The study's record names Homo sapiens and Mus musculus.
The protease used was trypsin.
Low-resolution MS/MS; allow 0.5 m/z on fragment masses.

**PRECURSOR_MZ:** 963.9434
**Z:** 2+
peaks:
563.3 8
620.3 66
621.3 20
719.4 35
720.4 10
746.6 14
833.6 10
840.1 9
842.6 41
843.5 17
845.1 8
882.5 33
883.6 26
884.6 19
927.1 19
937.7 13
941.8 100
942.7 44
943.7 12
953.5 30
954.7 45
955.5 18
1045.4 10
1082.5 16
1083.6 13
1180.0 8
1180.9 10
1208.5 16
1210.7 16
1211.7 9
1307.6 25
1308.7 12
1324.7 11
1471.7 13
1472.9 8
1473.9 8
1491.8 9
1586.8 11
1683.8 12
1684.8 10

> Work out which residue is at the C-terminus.
Arginine, R.

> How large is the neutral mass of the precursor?
A neutral mass of 1925.872 Da follows from (m/z − 1.00728) × 2.

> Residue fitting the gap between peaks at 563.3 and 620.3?
Between the peaks lies a gap of 57.0, matching glycine (G), for which the residue mass is 57.0.

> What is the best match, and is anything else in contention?
(cam)-WPDFNQEAYVGGTMVR
Probability correct: 90%
Competing matches: -

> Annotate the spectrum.
  620.3 y_6
  954.7 p-H2O^2
  842.6 y_15^2
  719.4 y_7
  882.5 y_8
  953.5 y_9
  1307.6 b_10
  621.3 y_6 13C
  1082.5 y_10
  1208.5 b_9
  1210.7 y_11
  1083.6 y_10 13C
  1471.7 y_13
  1683.8 y_15
  1308.7 b_10 13C
  1324.7 y_12
  1586.8 y_14
  1684.8 y_15 13C
  1045.4 b_8
  720.4 y_7 13C
  833.6 y_15-H2O^2
  1211.7 y_11 13C
  563.3 y_5